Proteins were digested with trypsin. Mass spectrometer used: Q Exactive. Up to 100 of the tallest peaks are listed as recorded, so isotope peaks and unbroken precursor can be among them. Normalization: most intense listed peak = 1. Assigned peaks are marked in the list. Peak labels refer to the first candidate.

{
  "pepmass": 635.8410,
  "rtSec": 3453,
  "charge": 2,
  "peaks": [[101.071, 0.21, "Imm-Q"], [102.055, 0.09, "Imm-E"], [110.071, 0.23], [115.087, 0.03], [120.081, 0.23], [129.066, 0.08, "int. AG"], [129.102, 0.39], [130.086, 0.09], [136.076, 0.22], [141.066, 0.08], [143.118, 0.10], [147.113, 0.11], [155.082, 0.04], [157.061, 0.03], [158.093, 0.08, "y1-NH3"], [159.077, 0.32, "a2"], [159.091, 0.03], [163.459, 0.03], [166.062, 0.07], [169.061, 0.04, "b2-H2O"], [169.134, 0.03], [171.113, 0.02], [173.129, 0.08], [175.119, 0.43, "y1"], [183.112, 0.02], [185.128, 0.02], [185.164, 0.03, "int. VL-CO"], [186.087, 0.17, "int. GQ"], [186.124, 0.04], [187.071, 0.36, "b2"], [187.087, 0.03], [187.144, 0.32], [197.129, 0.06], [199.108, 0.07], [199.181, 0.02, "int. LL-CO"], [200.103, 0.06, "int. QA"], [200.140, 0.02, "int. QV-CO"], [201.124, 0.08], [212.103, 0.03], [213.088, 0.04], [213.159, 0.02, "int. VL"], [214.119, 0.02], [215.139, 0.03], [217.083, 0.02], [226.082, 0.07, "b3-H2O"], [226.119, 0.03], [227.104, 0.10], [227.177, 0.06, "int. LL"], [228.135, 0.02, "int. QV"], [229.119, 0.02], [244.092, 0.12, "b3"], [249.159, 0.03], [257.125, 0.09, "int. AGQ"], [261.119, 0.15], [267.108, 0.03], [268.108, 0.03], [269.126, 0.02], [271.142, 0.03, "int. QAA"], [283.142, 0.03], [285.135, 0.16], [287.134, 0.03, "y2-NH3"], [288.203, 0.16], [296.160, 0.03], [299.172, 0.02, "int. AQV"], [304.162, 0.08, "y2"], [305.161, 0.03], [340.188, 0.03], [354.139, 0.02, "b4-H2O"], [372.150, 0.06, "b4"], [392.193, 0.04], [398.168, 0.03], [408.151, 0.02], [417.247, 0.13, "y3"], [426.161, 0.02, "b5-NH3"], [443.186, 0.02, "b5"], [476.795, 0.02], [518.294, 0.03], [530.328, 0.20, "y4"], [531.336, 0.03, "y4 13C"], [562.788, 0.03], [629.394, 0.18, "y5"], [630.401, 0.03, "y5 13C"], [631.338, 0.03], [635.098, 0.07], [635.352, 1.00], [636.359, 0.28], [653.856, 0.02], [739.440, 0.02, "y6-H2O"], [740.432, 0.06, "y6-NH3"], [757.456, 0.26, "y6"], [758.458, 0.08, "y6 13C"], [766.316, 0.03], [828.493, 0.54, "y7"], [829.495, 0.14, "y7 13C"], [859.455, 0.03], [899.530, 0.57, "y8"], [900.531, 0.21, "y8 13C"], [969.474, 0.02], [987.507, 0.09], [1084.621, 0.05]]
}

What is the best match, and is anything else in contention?
* DAGQAAQVLLER | very strong

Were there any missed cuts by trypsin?
No, none.

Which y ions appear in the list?
y1, y2, y3, y4, y5, y6, y7 and y8.

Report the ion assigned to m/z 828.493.
The peak at m/z 828.493 is the ion y7, which here means the last 7 residues (AQVLLER), charge 1+.